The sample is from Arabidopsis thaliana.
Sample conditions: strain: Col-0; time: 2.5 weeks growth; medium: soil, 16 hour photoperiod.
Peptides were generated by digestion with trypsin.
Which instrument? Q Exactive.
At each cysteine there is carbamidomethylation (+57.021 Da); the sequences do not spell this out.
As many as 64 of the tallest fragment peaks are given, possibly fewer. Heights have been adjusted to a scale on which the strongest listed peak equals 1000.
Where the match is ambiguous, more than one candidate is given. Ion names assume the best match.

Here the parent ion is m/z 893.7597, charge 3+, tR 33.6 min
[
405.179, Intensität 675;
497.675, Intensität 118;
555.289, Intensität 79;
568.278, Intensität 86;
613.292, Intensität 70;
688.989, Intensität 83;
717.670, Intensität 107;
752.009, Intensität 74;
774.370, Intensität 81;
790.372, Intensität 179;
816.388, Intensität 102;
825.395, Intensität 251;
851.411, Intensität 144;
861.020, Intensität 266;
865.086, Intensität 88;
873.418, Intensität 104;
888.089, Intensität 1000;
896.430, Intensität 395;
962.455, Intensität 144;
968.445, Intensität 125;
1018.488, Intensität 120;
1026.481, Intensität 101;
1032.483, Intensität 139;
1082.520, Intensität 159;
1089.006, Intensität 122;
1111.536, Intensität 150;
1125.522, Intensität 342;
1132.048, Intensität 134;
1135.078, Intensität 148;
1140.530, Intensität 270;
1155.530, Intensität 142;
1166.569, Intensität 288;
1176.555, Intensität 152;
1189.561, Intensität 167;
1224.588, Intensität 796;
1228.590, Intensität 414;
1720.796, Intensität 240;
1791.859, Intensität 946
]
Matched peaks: {"y(4)": 405.18, "b(15)-H2O++": 816.39, "b(15)++": 825.40, "prec-NH3+++": 888.09, "b(17)++": 896.43, "b(8)": 962.46, "b(9)": 1125.52, "b(10)": 1224.59, "b(17)": 1791.86}
Proposed sequence: AVEIHHGW[Dioxidation]YVPDAAAAAPSEAVPM[Oxidation]AA [0.30]